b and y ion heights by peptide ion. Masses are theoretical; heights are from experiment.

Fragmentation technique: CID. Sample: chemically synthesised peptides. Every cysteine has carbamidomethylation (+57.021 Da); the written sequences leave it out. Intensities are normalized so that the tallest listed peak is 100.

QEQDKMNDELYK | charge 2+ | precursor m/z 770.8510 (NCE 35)
552.303:100 = y4
642.300:49 = y10++
1040.508:39 = y8
667.330:37 = y5
912.413:32 = y7
989.399:31 = b8
310.176:28 = y2
697.798:28 = b11++
423.260:26 = y3
501.194:17 = b4
629.289:16 = b5
1231.526:15 = b10
495.203:13 = b8++
520.758:13 = y8++
781.373:13 = y6
1283.594:12 = y10
1118.442:11 = b9
1394.589:10 = b11
386.167:9 = b3
578.271:8 = y9++
1155.535:8 = y9
760.329:8 = b6
874.372:7 = b7
559.725:4 = b9++
616.267:4 = b10++
258.108:4 = b2
1412.636:3 = y11
391.190:1 = y6++

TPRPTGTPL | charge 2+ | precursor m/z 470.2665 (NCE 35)
711.378:100 = b7
229.155:80 = y2
404.719:12 = b8++
452.262:5 = b4
585.324:3 = y6
355.209:3 = b3
610.331:2 = b6
356.193:2 = b7++
553.309:2 = b5
419.743:2 = y8++
330.202:2 = y3
387.224:1 = y4
741.425:1 = y7
199.108:1 = b2
371.216:1 = y7++
808.431:1 = b8
838.478:1 = y8
305.669:1 = b6++
277.158:1 = b5++

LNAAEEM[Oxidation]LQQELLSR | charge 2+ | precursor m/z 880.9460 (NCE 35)
745.420:100 = y6
1262.641:84 = y10
617.362:76 = y5
986.563:74 = y8
1133.598:68 = y9
375.235:65 = y3
488.319:60 = y4
1499.741:60 = b13
1386.657:53 = b12
1391.683:52 = y11
767.383:51 = y13++
1273.573:36 = b11
1016.472:35 = b9
262.151:34 = y2
1144.530:31 = b10
873.479:28 = y7
1462.721:23 = y12
775.329:18 = b7
731.864:17 = y12++
824.404:13 = y14++
1586.773:12 = b14
628.294:11 = b6
499.251:11 = b5
299.171:11 = b3
888.413:10 = b8
370.208:7 = b4
1533.758:7 = y13
696.345:5 = y11++
631.824:3 = y10++
437.243:3 = y7++
567.303:2 = y9++
493.785:1 = y8++
1647.801:1 = y14

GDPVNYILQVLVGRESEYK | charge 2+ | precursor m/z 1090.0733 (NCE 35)
1004.049:100 = y17++
868.416:18 = y7
1061.563:10 = y18++
1420.779:8 = y12
1307.695:7 = y11
967.484:7 = y8
1179.637:6 = y10
905.989:4 = y15++
1017.021:4 = b18++
1000.510:4 = b9
955.523:4 = y16++
1869.970:4 = b17
759.367:3 = b7
526.251:3 = y4
811.394:3 = y6
1533.864:3 = y13
848.967:3 = y14++
1212.662:3 = b11
872.451:2 = b8
1653.896:2 = b15
655.293:2 = y5
827.452:2 = b15++
646.283:2 = b6
767.435:1 = y13++
1099.578:1 = b10
654.351:1 = y11++
1696.927:1 = y14
1311.731:1 = b12
870.968:1 = b16++
369.177:1 = b4
310.176:1 = y2
935.489:1 = b17++
483.220:1 = b5
1524.853:1 = b14
710.893:1 = y12++
439.219:1 = y3
590.322:1 = y10++

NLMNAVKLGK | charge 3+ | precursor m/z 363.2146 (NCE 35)
430.755:100 = y8++
228.134:15 = b2
487.297:15 = y9++
544.255:2 = b5
544.382:2 = y5
317.218:2 = y3
445.313:2 = y4
223.160:1 = y4++
308.213:1 = y6++
615.419:1 = y6
365.235:1 = y7++
204.134:1 = y2
272.694:1 = y5++
729.462:1 = y7
473.218:1 = b4
471.265:1 = b9++
147.113:1 = y1
643.323:1 = b6
442.755:1 = b8++
159.113:1 = y3++
359.175:1 = b3
386.213:1 = b7++
771.418:1 = b7
102.571:1 = y2++
884.502:1 = b8